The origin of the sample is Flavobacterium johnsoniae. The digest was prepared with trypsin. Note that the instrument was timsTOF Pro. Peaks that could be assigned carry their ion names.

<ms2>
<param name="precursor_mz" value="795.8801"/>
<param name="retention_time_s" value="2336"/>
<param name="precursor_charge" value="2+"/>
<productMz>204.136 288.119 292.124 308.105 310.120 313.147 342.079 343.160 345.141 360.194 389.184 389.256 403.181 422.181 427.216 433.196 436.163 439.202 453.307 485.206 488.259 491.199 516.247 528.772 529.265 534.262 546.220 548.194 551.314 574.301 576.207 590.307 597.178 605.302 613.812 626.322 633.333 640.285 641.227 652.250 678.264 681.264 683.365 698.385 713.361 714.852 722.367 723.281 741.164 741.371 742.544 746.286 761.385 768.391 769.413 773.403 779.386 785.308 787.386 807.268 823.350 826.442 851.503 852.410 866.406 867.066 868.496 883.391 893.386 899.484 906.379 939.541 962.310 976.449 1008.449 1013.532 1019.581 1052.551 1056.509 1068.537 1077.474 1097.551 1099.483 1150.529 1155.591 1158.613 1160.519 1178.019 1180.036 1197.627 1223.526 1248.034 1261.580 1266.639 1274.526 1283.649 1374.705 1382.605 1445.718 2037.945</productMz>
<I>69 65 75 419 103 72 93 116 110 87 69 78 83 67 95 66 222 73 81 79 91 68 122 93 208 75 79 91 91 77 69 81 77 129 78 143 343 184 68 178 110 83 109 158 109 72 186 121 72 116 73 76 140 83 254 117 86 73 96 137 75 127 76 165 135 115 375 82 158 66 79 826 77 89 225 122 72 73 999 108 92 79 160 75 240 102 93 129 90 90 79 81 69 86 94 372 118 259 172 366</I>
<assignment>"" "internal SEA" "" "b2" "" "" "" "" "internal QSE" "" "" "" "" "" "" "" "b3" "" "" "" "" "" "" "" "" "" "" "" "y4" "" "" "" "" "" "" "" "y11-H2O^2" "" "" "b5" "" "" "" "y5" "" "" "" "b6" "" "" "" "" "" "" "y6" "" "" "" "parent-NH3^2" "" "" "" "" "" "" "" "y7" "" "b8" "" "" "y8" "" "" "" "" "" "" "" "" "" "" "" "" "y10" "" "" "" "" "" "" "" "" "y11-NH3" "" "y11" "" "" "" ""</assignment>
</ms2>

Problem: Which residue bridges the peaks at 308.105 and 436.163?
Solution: Delta = 128.058; match: glutamine (Q) (residue mass 128.059).

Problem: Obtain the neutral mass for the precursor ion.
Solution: The calculation (m/z − 1.00728) × 2 returns 1589.746 Da.

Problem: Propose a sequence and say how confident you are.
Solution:
  FC[Carbamidomethyl]QSEAVAFYLQK	very high